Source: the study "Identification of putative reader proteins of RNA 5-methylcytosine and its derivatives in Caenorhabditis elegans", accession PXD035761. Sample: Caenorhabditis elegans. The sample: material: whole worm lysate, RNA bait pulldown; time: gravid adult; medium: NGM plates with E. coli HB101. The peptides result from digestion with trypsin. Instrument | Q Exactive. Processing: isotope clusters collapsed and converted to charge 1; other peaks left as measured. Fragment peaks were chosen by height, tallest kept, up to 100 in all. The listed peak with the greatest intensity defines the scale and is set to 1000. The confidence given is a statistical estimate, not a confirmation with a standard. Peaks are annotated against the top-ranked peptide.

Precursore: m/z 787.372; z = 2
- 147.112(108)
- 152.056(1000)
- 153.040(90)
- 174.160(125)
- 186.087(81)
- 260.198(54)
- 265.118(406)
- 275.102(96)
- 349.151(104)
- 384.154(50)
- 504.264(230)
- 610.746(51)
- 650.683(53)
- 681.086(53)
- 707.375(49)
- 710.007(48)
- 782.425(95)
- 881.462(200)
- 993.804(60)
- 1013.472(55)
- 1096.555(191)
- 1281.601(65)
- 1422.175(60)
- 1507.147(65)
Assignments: 147.112 y1+ +K, 260.198 y2+ +I, 504.264 y4+ +DE, 881.462 y7+ +TYL, 1096.555 y9+ +SQ, 275.102 b2-H2O+, 265.118 a2+, 349.151 int YGQ
Sequence: EYGQSQTYLDEIK
ID confidence: 0.90
Runners-up: -
PTMs: none
Elemental formula: C69H104N16O26
Calculated mass: 1572.7308 Da
Cleavages seen: 5 of 12
Taxon: Caenorhabditis elegans
Neutral mass: 1572.729 Da